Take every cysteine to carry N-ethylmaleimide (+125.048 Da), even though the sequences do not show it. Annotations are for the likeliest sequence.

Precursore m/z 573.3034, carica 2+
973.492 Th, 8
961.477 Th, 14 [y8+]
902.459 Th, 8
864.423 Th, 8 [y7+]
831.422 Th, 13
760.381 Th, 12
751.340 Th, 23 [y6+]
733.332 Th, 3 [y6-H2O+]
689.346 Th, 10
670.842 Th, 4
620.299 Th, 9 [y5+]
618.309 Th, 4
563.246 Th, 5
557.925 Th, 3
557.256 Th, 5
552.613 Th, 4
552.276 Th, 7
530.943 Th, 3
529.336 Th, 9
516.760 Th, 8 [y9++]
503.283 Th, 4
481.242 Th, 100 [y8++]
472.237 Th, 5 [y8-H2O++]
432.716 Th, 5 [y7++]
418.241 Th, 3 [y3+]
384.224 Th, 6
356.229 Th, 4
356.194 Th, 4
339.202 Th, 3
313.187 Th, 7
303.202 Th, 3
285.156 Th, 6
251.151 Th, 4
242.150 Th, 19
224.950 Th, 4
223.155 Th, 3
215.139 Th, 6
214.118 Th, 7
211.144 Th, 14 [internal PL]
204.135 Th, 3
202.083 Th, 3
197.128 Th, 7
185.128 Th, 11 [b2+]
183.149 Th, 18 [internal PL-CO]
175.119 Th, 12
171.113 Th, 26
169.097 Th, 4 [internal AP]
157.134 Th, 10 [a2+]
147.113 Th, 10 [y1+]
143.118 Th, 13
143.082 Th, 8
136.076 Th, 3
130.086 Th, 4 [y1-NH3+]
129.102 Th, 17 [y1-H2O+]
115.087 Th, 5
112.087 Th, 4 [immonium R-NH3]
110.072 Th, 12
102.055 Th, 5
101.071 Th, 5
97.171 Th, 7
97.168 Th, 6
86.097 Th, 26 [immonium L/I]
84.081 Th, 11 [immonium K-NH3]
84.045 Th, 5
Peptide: LAPLMSDRDK (high)
Mods: none | Backbone bonds with an ion: 7 of 9 | Residues whose order the peaks leave open: S6-D7, R8-D9
Another precursor seems to contribute: VAAAAAADAEVGK [z=2] - 171.113 -> b2+; 204.135 -> y2+; 242.150 -> b3+; 303.202 -> y3+; 313.187 -> b4+; 384.224 -> b5+; 503.283 -> y5+; 618.309 -> y6+; 689.346 -> y7+; 760.381 -> y8+; 831.422 -> y9+; 902.459 -> y10+; 973.492 -> y11+

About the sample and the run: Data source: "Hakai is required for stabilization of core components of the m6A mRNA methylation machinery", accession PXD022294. The sample material stems from Drosophila melanogaster. Recorded for this sample: strain: S2R+; material: cells; genotype: control knockdown (lacZ dsRNA). The digesting enzyme was trypsin. MS instrument: Q Exactive Plus | fragmentation: HCD.